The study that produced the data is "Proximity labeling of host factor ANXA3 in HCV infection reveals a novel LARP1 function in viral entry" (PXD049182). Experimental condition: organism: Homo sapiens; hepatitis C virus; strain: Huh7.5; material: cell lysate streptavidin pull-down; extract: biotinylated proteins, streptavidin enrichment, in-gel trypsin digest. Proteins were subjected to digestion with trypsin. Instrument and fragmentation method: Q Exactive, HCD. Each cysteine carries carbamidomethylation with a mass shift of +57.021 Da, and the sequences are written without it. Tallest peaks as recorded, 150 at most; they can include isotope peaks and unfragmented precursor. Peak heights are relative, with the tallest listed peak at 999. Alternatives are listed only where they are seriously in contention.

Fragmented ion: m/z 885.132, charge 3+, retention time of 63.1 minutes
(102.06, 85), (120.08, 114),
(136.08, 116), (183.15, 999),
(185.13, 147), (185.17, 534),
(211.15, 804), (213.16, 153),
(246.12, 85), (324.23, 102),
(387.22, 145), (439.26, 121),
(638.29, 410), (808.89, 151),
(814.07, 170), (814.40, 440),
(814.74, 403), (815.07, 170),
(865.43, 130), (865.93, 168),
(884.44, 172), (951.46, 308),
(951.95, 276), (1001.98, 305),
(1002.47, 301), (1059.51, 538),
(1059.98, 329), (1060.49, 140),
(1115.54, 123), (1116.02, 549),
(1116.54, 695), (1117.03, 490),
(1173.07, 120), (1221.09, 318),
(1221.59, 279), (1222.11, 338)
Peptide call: LVPLLDTGDIIIDGGNSEYR[+10.0083]DTTR[+10.0083], 0.90
Modifications: a heavy SILAC label on R20 and a heavy SILAC label on R24 | Backbone bonds with an ion: 10 of 23 | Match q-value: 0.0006
Annotation: {"183.15": "int. PL-28", "211.15": "int. PL", "1116.02": "y20^2", "1059.51": "y19^2", "185.17": "a2", "814.40": "y6-17", "638.29": "y11^2", "1221.09": "y22^2", "951.46": "y17^2", "1001.98": "y18^2", "1002.47": "y18^2 isotope", "1221.59": "y22^2 isotope", "951.95": "y17^2 isotope", "865.93": "y15^2 isotope", "213.16": "b2", "808.89": "y14^2", "185.13": "y1", "387.22": "y3", "865.43": "y15^2", "439.26": "int. PLLD", "136.08": "Imm-Y", "102.06": "Imm-E"}